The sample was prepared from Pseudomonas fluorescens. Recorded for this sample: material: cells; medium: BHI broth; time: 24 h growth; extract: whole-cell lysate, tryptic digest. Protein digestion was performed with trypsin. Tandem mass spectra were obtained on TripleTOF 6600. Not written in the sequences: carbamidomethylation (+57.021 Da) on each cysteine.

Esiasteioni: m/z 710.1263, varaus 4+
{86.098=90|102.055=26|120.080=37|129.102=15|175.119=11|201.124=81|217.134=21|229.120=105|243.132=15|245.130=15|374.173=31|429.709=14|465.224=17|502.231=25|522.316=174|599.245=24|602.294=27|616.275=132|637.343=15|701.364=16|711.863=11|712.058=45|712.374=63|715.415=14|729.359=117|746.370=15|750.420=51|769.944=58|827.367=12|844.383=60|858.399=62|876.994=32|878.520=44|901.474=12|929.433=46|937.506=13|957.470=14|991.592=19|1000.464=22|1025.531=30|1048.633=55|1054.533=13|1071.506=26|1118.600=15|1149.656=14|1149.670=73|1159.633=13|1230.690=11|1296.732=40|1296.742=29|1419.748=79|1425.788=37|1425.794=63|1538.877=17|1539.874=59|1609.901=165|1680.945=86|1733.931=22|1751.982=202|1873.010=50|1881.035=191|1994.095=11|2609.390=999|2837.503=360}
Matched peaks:
175.119,y1
522.316,y4
637.343,y5
750.420,y6
878.520,y7
991.592,y8
1048.633,y9
1149.670,y10
1296.742,y11
1425.788,y12
1538.877,y13
769.944,y13 2+
1609.901,y14
1680.945,y15
1751.982,y16
1881.035,y17
1994.095,y18
1118.600,y21 2+
2609.390,y24
229.120,b2
602.294,b5
844.383,b8
957.470,b9
827.367,b8-NH3
201.124,a2
2837.503,p
217.134,int(PF-CO)
243.132,int(IE)
245.130,int(PF)
374.173,int(EPF)
502.231,int(PFEGA)
616.275,int(PFEGAN)
86.098,immonium L/I
102.055,immonium E
120.080,immonium F
Candidates:
- VEPFEGANIEAAALEFTGIKLDHPLR, 99%
Mass error: +0.1 ppm | Share of listed intensity explained: 78% | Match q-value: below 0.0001 | Protein: Ribonuclease T (rnt, A0A5E7C4L1) | Species: Pseudomonas fluorescens | Precursor neutral mass: 2836.476 Da | Order not fixed by the main ion series: V1-E2, P3-E5, G6-N8, H23-L25